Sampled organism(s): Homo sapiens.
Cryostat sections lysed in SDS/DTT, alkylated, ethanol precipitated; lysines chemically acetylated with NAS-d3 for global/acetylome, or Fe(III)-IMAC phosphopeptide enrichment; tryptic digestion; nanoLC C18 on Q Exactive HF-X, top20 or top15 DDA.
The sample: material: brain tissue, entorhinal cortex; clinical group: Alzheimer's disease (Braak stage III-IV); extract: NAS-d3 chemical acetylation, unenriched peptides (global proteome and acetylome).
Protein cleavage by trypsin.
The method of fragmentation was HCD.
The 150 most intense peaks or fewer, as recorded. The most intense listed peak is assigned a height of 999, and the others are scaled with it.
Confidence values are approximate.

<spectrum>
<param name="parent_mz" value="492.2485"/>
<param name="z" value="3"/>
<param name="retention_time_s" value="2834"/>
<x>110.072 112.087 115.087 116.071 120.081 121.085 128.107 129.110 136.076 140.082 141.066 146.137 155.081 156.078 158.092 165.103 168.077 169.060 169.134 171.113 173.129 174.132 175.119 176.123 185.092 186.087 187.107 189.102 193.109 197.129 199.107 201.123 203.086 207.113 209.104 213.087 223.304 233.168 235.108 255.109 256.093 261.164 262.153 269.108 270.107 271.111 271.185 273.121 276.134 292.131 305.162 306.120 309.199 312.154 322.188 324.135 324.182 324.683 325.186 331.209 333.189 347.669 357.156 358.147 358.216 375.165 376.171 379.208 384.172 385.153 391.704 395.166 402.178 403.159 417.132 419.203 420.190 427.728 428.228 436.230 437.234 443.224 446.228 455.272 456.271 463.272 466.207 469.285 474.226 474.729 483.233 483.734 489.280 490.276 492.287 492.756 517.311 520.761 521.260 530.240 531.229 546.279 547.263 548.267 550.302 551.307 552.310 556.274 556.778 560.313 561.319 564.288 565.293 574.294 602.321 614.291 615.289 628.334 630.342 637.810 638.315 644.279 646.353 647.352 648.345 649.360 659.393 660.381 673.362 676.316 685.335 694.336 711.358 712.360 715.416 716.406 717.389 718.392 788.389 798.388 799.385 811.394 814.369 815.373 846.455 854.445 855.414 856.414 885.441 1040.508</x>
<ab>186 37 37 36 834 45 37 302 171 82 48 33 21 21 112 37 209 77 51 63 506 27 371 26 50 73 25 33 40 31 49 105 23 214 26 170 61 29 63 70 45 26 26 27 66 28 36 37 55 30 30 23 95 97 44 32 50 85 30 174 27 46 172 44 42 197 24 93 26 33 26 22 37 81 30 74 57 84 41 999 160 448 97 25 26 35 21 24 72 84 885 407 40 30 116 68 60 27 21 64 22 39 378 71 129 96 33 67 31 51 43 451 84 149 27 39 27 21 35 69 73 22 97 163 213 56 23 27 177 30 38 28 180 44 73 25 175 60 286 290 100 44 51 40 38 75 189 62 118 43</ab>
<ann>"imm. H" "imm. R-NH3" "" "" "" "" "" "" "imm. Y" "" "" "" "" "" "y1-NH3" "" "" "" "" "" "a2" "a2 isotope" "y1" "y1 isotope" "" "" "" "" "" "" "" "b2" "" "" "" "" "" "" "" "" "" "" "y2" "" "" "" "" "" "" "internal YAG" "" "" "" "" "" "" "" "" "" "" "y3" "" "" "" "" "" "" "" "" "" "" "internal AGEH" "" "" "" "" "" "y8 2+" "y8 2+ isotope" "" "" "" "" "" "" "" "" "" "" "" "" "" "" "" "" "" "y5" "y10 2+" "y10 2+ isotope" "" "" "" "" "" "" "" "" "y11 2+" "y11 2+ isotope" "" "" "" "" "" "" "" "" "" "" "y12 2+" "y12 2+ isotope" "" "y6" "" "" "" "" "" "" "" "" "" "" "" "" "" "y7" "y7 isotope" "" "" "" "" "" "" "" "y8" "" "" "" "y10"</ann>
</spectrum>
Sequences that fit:
1. TVYAGEHAEAIASR	99%
PTMs: none | Elemental formula: C63H99N19O22 | Matched intensity: 17% | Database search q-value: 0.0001 | Protein: Spectrin beta chain, non-erythrocytic 4 (SPTBN4, Q9H254) | Position in protein: 1903-1916 | Protein's organism: Homo sapiens
Another precursor seems to contribute: VPDVQDGVR (2+), giving b2 197.129, b3 312.154, y3 331.209, y5 574.294, y6 673.362, y7 788.389, y8 885.441